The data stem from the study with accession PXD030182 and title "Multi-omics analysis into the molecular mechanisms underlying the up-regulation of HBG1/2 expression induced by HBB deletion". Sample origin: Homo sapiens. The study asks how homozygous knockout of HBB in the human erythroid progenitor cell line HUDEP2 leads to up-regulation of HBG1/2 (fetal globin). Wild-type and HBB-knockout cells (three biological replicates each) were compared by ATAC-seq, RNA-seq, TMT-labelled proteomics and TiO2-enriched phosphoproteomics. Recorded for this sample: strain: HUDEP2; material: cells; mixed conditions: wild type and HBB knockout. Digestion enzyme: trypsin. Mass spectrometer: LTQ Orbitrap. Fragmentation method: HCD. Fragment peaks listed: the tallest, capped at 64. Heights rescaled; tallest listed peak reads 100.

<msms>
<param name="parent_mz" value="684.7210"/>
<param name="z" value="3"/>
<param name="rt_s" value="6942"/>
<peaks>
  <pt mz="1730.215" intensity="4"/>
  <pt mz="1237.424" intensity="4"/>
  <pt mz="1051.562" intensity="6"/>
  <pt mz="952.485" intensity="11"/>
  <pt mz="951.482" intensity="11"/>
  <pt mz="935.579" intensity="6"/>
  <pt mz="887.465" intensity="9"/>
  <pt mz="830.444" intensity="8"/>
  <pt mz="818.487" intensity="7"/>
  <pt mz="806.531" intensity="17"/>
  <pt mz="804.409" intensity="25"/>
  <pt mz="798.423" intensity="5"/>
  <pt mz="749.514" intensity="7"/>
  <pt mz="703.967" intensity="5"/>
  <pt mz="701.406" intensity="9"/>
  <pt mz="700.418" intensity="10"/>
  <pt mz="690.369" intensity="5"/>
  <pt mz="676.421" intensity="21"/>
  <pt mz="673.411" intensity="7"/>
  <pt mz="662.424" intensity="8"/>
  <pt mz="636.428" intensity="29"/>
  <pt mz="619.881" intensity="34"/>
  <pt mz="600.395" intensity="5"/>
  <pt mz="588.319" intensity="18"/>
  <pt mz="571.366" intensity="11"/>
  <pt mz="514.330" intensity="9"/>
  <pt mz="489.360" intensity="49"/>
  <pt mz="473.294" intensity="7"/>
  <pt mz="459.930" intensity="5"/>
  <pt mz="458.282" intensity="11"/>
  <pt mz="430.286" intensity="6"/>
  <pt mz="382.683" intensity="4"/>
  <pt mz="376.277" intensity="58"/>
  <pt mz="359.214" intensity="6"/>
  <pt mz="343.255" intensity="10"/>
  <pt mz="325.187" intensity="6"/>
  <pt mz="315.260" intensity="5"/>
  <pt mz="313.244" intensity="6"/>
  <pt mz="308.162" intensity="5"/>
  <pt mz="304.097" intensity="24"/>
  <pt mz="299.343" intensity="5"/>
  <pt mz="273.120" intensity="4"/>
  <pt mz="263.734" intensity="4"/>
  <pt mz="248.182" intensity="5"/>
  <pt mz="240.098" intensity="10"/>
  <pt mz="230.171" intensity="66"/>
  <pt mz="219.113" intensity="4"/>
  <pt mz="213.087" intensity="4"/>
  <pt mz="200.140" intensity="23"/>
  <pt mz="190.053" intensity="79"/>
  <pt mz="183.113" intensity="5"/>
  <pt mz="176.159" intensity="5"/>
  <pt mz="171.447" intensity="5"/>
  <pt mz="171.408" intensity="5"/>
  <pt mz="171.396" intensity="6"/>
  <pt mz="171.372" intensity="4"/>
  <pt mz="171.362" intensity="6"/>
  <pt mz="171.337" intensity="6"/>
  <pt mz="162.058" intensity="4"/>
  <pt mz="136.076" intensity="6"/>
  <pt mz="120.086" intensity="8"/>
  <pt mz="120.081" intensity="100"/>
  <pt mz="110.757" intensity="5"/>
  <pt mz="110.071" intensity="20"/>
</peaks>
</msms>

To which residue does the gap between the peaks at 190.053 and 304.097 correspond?
The distance between the peaks is 114.044, which fits the residue mass of asparagine (N), 114.043.

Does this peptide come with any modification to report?
Yes. Modification entry: acetylation on the N-terminus, oxidation on M1, a TMT 6/10/11-plex tag on K6 and a TMT 6/10/11-plex tag on K13.

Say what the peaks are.
376.28 y1 | 489.36 y2 | 636.43 y3 | 749.51 y4 | 806.53 y5 | 935.58 y6 | 818.49 y10(2+) | 190.05 b1 | 304.10 b2 | 240.10 b2-CH4SO | 162.06 a1 | 473.29 int DK[TMT6plex] | 588.32 int DDK[TMT6plex] | 600.40 int K[TMT6plex]LE | 701.41 int IDDK[TMT6plex] | 120.08 imm. F | 230.17 cleaved tag

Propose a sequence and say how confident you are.
[Acetyl]-M[Oxidation]NIDDK[TMT6plex]LEGLFLK[TMT6plex] (confidence 0.99)

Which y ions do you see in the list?
y1, y2, y3, y4, y5, y6 and y10.

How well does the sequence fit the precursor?
The calculated m/z comes out at 684.7199, for an error of +1.6 ppm.

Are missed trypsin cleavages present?
The chain stayed uncut after K6, which makes 1.

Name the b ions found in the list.
b1 and b2.